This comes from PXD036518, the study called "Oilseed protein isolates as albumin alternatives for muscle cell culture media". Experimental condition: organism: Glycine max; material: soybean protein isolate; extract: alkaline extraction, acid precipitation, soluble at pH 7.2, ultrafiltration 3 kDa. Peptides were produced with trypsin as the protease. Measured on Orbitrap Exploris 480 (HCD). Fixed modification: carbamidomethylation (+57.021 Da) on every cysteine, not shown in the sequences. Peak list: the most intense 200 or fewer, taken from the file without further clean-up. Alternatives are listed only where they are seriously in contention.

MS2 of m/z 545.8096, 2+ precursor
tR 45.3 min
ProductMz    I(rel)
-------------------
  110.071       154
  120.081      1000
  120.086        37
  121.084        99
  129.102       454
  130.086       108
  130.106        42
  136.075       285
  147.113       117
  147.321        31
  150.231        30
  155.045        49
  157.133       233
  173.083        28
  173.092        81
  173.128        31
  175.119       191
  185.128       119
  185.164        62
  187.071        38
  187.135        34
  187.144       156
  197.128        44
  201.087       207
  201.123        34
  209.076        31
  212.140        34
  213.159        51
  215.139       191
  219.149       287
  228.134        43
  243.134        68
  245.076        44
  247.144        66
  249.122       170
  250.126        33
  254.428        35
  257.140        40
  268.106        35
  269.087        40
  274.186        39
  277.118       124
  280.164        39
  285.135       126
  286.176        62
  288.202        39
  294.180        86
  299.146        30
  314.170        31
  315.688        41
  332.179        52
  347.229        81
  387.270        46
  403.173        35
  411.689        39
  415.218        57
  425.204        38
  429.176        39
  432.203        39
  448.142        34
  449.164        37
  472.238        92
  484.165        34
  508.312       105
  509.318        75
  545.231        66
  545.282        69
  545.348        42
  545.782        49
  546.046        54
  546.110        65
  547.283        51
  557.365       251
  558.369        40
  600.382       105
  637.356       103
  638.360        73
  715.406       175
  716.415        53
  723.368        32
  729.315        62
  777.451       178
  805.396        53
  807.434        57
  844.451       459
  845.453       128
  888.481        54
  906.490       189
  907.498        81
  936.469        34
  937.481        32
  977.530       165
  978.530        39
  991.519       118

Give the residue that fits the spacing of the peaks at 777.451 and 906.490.
The difference is 129.039, which corresponds to glutamate (E), residue mass 129.043.

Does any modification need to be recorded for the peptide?
None.

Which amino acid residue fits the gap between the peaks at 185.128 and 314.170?
Difference 129.042, in line with glutamate (E) (residue mass 129.043).

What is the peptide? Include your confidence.
IAEGYPLSIK - 99%

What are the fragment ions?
[(147.113, "y1+"), (347.229, "y3+"), (557.365, "y5+"), (777.451, "y7+"), (906.490, "y8+"), (977.530, "y9+"), (185.128, "b2+"), (314.170, "b3+"), (129.102, "y1-H2O+"), (130.086, "y1-NH3+"), (888.481, "y8-H2O+"), (157.133, "a2+"), (286.176, "a3+"), (136.075, "Imm-Y"), (130.106, "y1-H2O+ isotope"), (558.369, "y5+ isotope"), (907.498, "y8+ isotope"), (978.530, "y9+ isotope")]

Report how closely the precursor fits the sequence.
The calculated m/z equals 545.8108; accordingly, the error equals -2.2 ppm.